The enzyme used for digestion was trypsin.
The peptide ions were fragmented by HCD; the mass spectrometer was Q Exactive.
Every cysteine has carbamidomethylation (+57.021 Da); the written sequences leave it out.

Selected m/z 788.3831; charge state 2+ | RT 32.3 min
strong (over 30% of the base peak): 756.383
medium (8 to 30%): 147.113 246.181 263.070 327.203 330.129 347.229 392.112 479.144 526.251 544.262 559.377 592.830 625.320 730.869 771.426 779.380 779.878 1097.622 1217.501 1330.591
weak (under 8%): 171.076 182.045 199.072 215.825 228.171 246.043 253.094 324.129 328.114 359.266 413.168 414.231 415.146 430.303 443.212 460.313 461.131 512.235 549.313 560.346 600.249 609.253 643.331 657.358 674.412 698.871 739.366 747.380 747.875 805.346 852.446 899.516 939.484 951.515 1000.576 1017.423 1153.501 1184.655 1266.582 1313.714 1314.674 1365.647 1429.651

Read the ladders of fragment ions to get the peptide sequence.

The precursor at m/z 788.3831, charge 2+, has a neutral mass of 1574.752 Da.

y ions, from the C-terminus, starting at water plus a proton (19.018):
y1 147.113: +128.095 = K
y2 246.181: +99.068 = V
y3 359.266: +113.085 = L/I
y4 430.303: +71.037 = A
y 771.426: +341.123 = a stretch that the mass alone does not identify
y 899.516: +128.090 = K
y 1000.576: +101.060 = T
y 1097.622: +97.046 = P
y 1184.655: +87.033 = S
Remainder from the last y ion to MH+: 391.10 = a stretch that the mass alone does not identify

b ladder, read from the N-terminal end, beginning with a proton (1.007):
b2 263.070: +262.063 = perhaps D + M(+15.99), or M + M (order unknown)
b3 392.112: +129.042 = E
b4 479.144: +87.032 = S
b 805.346: +326.202 = a stretch that the mass alone does not identify
b 1017.423: +212.077 = perhaps D + P (order unknown)
b 1217.501: +200.078 = perhaps A + E (order unknown)
b 1330.591: +113.090 = L/I
b 1429.651: +99.060 = V
What is left from the last b ion to MH+ less water: 128.10 = K

Given the precursor mass, the b ion at 1017.423 and the y ion at 430.303 break bonds that are 129.04 apart: E

Partial sequence: <gap 262.063>ESPTK<gap 212.077>EALVK. Leu and Ile weigh the same, so both are written L.

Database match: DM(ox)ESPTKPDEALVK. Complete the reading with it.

DM(ox) weighs 262.062, for the gap of 262.063.
PD weighs 212.080, for the gap of 212.077.
Total: 1574.750 Da calculated, 1574.752 Da from the precursor.

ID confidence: almost certain
Ion assignments:
147.11,y1
199.07,b2-CH4SO
228.17,y2-H2O
246.18,y2
263.07,b2
327.20,int(PTK)
328.11,b3-CH4SO
359.27,y3
392.11,b3
413.17,int(PDEA)
415.15,b4-CH4SO
430.30,y4
461.13,b4-H2O
479.14,b4
526.25,int(PDEAL)
549.31,y10(2+)
592.83,y11(2+)
600.25,b11-H2O(2+)
609.25,b11(2+)
625.32,int(PDEALV)
657.36,y12(2+)
698.87,y13-CH4SO(2+)
730.87,y13(2+)
756.38,prec-CH4SO(2+)
771.43,y7
779.38,prec-H2O(2+)
779.88,prec-H2O(2+) 13C
805.35,b7
899.52,y8
1000.58,y9
1017.42,b9
1097.62,y10
1153.50,b11-CH4SO
1184.66,y11
1217.50,b11
1266.58,b12-CH4SO
1330.59,b12
1365.65,b13-CH4SO
1429.65,b13